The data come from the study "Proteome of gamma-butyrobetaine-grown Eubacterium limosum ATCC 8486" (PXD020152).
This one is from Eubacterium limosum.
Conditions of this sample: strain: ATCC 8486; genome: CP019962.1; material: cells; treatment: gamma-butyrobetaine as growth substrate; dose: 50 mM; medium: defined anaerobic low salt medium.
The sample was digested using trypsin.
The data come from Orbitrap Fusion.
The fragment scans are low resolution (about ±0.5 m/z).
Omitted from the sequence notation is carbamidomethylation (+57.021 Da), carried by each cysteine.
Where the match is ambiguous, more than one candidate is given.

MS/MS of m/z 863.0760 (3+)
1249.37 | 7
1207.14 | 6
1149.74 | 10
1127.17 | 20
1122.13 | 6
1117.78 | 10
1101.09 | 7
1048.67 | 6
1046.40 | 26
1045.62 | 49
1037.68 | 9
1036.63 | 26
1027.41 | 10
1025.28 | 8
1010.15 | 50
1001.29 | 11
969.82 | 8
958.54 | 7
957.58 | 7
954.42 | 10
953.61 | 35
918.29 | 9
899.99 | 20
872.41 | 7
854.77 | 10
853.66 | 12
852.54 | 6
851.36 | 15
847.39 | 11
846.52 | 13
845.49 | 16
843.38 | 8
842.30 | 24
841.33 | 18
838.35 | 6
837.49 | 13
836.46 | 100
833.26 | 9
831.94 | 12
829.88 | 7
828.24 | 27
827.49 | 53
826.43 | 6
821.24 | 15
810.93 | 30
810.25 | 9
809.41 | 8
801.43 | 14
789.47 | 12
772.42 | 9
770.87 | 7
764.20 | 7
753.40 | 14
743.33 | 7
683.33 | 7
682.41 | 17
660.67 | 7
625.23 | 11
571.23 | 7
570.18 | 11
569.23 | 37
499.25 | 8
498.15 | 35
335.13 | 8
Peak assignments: y2 335.13, y3 498.15, y4 569.23, y5 682.41, y6 753.40, y17²⁺ 899.99, b7 789.47, b12²⁺ 625.23, b18²⁺ 918.29, b19²⁺ 953.61, b20²⁺ 1010.15, b21²⁺ 1045.62, b22²⁺ 1127.17, b23²⁺ 1207.14, b7-NH3 772.42, b16-H2O²⁺ 801.43, b20-H2O²⁺ 1001.29, b21-H2O²⁺ 1036.63, y3 isotope 499.25, y4 isotope 570.18, y5 isotope 683.33
Peptide candidates:
1. TNSPFLESTGSQVVDGSQALAYCR (very likely, 90%)
PTMs: only the fixed ones | Calculated mass: 2586.2020 Da | Matched intensity: 40% | Protein match: Transcriptional regulator (B2M23_07315, A0AAC9QT81) | Residues: 260-283 | Organism: Eubacterium limosum